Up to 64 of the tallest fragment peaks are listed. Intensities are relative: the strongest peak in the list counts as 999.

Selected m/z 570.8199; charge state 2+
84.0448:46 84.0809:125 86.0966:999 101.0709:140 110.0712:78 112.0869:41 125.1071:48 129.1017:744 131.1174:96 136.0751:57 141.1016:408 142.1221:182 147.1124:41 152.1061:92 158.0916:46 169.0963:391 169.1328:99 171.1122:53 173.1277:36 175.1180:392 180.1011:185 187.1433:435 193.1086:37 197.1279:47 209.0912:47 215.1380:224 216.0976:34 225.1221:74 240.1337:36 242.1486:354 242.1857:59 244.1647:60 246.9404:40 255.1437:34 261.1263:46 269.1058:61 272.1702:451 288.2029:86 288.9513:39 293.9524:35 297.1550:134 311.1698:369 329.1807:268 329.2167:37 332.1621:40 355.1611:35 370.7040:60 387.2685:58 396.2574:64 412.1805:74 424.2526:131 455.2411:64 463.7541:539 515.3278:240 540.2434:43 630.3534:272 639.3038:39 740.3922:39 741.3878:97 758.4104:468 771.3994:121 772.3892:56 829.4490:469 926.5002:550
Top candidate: LTPAQDQVIR
Probability correct: 99%
Molecular formula: C49H85N15O16 | Theoretical neutral mass: 1139.6299 Da | Bonds covered: 8 of 9 | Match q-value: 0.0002 | Protein: ATP-dependent DNA helicase RecG (recG, A0A0K2G9Y6) | Measured neutral mass: 1139.625 Da | Order not fixed by the main ion series: L1-T2
Annotation:
86.0966 Imm-L/I
926.5002 y8
463.7541 y8^2
829.4490 y7
758.4104 y6
187.1433 a2
141.1016 PA-28 internal
175.1180 y1
169.0963 PA internal
630.3534 y5
515.3278 y4
215.1380 b2
101.0709 Imm-Q
297.1550 PAQ internal
741.3878 y6-17
288.2029 y2
412.1805 PAQD internal
455.2411 y8-17^2
370.7040 y6-18^2
387.2685 y3
197.1279 b2-18
84.0448 Imm-Q-17
158.0916 y1-17
112.0869 Imm-R-17
639.3038 PAQDQV internal

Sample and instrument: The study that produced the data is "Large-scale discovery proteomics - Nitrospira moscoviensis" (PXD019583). The specimen is from Nitrospira moscoviensis. Recorded for this sample: run type: fraction series; strain: M-1; genome: NZ_CP011801.1; material: cells; medium: NOB mineral salts medium with nitrite; setting: membrane bioreactor, steady state; extract: soluble protein fraction, high pH reversed-phase fractionated; fraction: high pH fraction 3. Cleavage enzyme: trypsin. Recorded on Q Exactive.